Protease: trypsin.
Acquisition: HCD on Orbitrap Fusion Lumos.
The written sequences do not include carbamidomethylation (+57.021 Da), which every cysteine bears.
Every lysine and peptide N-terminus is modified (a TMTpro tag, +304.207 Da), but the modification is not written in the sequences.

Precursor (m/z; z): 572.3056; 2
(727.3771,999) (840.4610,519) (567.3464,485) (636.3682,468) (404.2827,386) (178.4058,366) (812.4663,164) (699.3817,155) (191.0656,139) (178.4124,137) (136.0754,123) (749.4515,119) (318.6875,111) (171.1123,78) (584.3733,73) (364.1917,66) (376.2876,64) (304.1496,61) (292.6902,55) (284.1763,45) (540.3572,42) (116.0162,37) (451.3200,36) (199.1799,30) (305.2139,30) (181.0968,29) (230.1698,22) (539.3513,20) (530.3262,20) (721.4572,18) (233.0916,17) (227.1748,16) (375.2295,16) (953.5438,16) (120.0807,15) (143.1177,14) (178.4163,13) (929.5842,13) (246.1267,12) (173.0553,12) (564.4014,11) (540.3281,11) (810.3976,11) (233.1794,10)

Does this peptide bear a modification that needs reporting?
No, there is none to report.

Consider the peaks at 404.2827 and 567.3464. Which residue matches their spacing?
Gap 163.0637: tyrosine (Y), residue mass 163.0633.

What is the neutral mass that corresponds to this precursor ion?
Neutral mass = 2 × (m/z − 1.00728) = 1142.597 Da.

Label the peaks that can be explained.
m/z 136.08: immonium Y
m/z 143.12: int LG-CO
m/z 171.11: int LG
m/z 173.06: y2-H2O
m/z 191.07: y2
m/z 199.18: int LL-CO
m/z 227.17: int LL
m/z 304.15: y3
m/z 305.21: tag ion
m/z 376.29: a1
m/z 404.28: b1
m/z 539.35: a2
m/z 567.35: b2
m/z 699.38: a3
m/z 727.38: b3
m/z 812.47: a4
m/z 840.46: b4
m/z 953.54: b5

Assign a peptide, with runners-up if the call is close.
1. VYCLLGD (confidence 0.95)

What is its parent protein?
Transketolase (TKT, P29401), residues 149 to 155; the same sequence is also encoded elsewhere (other genes: 1).

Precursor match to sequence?
Computed m/z 572.3056, giving 0.0 ppm error.